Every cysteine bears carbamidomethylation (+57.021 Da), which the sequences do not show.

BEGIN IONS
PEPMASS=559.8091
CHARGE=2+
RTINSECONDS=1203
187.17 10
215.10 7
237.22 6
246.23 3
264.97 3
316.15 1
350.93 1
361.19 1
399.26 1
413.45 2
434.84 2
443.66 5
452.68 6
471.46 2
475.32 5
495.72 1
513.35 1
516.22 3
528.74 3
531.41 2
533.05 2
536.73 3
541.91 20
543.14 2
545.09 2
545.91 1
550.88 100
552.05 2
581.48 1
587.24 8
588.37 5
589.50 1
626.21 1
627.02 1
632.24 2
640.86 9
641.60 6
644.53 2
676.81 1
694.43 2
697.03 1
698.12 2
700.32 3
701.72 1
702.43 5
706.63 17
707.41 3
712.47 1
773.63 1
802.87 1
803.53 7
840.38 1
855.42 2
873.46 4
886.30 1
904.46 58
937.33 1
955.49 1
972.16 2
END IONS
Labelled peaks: precursor-H2O 2+ = 550.88 | y8 = 904.46 | a2 = 187.17 | b2 = 215.10 | y7 = 803.53 | y8 2+ = 452.68 | y6 = 702.43 | y4 = 475.32 | b8 = 873.46 | y2 = 246.23 | b5 = 531.41
Putative IDs: {"TLTTNLNDVK": "99%"}
Precursor error: +5.1 ppm; Bonds covered: 6 of 9; Organism: Lactiplantibacillus plantarum; Order taken from the database: T1-L2, N7-D8, V9-K10

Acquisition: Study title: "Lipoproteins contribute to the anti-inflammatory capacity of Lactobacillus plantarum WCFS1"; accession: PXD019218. The material is from Lactiplantibacillus plantarum WCFS1. The sample: strain: WCFS1; material: culture supernatant proteins; medium: chemically defined medium; extract: TCA precipitation, SDS-PAGE gel slices; genotype: lgt deletion mutant; fraction: gel slice 5. Proteolysis was carried out with trypsin. Fragmentation by CID; spectra measured on LTQ Orbitrap. The fragment scans are low resolution (about ±0.5 m/z).